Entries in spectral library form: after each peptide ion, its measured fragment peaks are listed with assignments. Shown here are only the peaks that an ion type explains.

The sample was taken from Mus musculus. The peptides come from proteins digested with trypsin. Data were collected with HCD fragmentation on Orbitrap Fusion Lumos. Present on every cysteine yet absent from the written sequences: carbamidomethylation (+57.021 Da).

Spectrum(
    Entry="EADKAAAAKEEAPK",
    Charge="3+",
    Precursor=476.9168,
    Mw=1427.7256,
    mzs=[129.10, 470.91, 244.17, 573.29, 568.27, 639.31, 493.27, 147.11, 701.38, 497.24, 173.09, 315.20, 710.35, 444.25, 226.15, 772.42, 584.29, 351.20, 614.83, 130.09, 914.49, 458.23, 555.28, 650.35, 484.25, 843.46, 548.77, 433.90, 557.32, 200.14, 183.08, 386.71, 342.68, 657.32, 244.13, 201.09, 457.75, 143.08, 422.23, 259.09, 641.82, 315.17],
    intensities=[999, 860, 519, 334, 238, 189, 183, 177, 174, 160, 150, 144, 143, 125, 122, 121, 119, 99, 98, 97, 97, 92, 91, 89, 87, 78, 77, 77, 74, 68, 68, 65, 61, 60, 51, 48, 46, 45, 41, 40, 40, 40],
    label=["y1-18", "p-18^3", "y2", "y5", "b6-18", "b7-18", "y10^2", "y1", "y6", "b5-18", "a2", "y3", "b8-18", "y4", "y2-18", "y7", "b12-18^2", "y6^2", "y12^2", "y1-17", "y9", "internal AKEE", "y5-18", "y13^2", "b10-18^2", "y8", "b11-18^2", "y13^3", "y11^2", "internal KA", "b2-18", "y7^2", "y6-17^2", "b7", "internal DK", "b2", "y9^2", "internal AA", "y8^2", "internal EE", "b13^2", "internal ADK"]
)
Reliability: secure